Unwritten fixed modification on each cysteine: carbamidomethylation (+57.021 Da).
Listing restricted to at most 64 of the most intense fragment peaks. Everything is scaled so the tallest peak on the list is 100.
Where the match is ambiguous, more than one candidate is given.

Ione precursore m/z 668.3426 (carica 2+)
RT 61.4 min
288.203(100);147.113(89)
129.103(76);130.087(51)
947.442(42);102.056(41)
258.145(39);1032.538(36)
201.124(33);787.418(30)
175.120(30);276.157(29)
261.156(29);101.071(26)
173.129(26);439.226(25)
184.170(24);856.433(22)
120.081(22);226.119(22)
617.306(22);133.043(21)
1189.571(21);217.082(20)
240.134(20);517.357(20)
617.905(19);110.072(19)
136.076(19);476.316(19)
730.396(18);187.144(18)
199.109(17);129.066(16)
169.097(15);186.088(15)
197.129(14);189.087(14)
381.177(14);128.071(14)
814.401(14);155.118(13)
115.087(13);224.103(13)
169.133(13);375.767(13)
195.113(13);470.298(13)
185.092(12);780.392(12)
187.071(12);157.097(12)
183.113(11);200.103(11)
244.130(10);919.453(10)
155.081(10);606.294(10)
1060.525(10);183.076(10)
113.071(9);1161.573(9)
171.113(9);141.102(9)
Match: IRSEMIGCIEK (almost certain, 98%)
Molecular formula: C55H98N16O18S2; Error: +1.5 ppm; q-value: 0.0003; Source protein: Small ribosomal subunit protein eS1 (rps-3A, P48154); Taxon: Caenorhabditis elegans; Measured neutral mass: 1334.671 Da; Residues whose order the peaks leave open: I1-M5
Labelled peaks: 102.056 is imm(E) | 129.103 is y1-H2O | 130.087 is y1-NH3 | 133.043 is imm(C(cam)) | 147.113 is y1 | 258.145 is y2-H2O | 276.157 is y2 | 606.294 is y5 | 617.306 is b5 | 730.396 is b6 | 787.418 is b7 | 919.453 is a8 | 947.442 is b8 | 1032.538 is a9 | 1060.525 is b9 | 1161.573 is a10 | 1189.571 is b10

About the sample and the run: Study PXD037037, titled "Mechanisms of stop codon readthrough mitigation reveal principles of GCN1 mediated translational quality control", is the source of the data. Species listed for the study: Caenorhabditis elegans and Homo sapiens. Digest: trypsin. Run on Q Exactive HF, fragmented with HCD.